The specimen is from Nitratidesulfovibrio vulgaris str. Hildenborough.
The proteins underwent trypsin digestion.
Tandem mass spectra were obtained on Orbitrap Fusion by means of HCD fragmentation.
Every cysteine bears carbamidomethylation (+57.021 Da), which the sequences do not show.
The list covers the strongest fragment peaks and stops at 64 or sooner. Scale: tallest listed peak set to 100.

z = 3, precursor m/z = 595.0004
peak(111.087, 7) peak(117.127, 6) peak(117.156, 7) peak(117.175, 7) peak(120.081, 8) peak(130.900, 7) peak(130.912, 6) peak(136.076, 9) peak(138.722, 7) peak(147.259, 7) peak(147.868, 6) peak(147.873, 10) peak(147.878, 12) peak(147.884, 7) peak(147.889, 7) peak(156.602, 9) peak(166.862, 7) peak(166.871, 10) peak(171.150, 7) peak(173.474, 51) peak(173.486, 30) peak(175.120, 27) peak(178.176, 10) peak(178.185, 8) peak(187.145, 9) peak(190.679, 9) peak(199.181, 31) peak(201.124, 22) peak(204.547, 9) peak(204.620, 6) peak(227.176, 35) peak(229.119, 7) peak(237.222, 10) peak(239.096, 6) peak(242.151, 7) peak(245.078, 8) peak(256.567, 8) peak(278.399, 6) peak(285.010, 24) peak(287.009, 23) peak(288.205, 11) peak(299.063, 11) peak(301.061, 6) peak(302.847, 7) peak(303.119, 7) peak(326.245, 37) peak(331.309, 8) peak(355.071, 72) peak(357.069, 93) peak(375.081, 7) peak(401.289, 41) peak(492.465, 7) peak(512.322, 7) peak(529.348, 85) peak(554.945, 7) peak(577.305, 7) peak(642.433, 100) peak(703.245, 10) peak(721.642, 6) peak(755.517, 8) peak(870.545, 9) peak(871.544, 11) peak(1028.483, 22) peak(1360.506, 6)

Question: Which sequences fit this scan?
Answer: ILVVEDDEDILQLLR [very strong, 99%]

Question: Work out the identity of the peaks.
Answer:
y1+ 175.120
a2+ 199.181
b2+ 227.176
y2+ 288.205
b3+ 326.245
y3+ 401.289
y4-NH3+ 512.322
y4+ 529.348
y5+ 642.433
y6+ 755.517
y7+ 870.545
b9+ 1028.483